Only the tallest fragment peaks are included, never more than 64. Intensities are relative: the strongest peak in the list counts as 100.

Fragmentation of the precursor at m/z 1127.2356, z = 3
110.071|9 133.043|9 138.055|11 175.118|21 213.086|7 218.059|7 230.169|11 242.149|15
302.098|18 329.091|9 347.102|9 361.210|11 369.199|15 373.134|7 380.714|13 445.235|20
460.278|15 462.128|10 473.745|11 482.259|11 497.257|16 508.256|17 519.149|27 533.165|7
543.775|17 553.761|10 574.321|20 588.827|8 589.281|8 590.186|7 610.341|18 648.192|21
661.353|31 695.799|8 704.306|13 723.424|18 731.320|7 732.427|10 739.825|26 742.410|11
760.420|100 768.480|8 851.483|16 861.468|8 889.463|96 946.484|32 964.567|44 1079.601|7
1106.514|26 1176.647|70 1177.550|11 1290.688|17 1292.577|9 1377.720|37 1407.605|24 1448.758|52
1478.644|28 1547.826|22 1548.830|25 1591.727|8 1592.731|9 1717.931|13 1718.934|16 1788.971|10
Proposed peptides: {"(tmt)-MVNSVEGC(cam)ADDALAGLVASNPDLQLLQGHR": "99%"}
Molecular formula: C139[13C]4H236N41[15N]O48S2 | Bond coverage: 27 of 29 | Taxon: Mus musculus | Measured neutral mass: 3378.685 Da | Order taken from the database: G15-L16, G28-H29
Fragment ions:
110.071|9[H immonium] 133.043|9[C(cam) immonium] 138.055|11[?] 175.118|21[y1] 213.086|7[PD internal] 218.059|7[GC(cam) internal] 230.169|11[tag ion] 242.149|15[LQ internal]
302.098|18[ADD internal] 329.091|9[EGC(cam)-H2O internal] 347.102|9[EGC(cam) internal] 361.210|11[b1] 369.199|15[y3] 373.134|7[ADDA internal] 380.714|13[?] 445.235|20[?]
460.278|15[b2] 462.128|10[C(cam)ADD internal] 473.745|11[?] 482.259|11[?] 497.257|16[y4] 508.256|17[?] 519.149|27[?] 533.165|7[?]
543.775|17[?] 553.761|10[?] 574.321|20[b3] 588.827|8[y10²⁺] 589.281|8[?] 590.186|7[?] 610.341|18[y5] 648.192|21[?]
661.353|31[b4] 695.799|8[?] 704.306|13[?] 723.424|18[y6] 731.320|7[?] 732.427|10[a5] 739.825|26[?] 742.410|11[b5-H2O]
760.420|100[b5] 768.480|8[?] 851.483|16[y7] 861.468|8[a6] 889.463|96[b6] 946.484|32[b7] 964.567|44[y8] 1079.601|7[y9]
1106.514|26[b8] 1176.647|70[y10] 1177.550|11[b9] 1290.688|17[y11] 1292.577|9[b10] 1377.720|37[y12] 1407.605|24[b11] 1448.758|52[y13]
1478.644|28[b12] 1547.826|22[y14] 1548.830|25[y14 iso1] 1591.727|8[b13] 1592.731|9[b13 iso1] 1717.931|13[y16] 1718.934|16[y16 iso1] 1788.971|10[y17]

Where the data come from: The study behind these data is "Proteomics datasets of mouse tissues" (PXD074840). The sample under study is from Mus musculus. Conditions of this sample: strain: C57BL/6N; sex: male and female mixed in TMT set. Digestion was done with trypsin. Fragmentation: HCD; instrument: Orbitrap Exploris 240.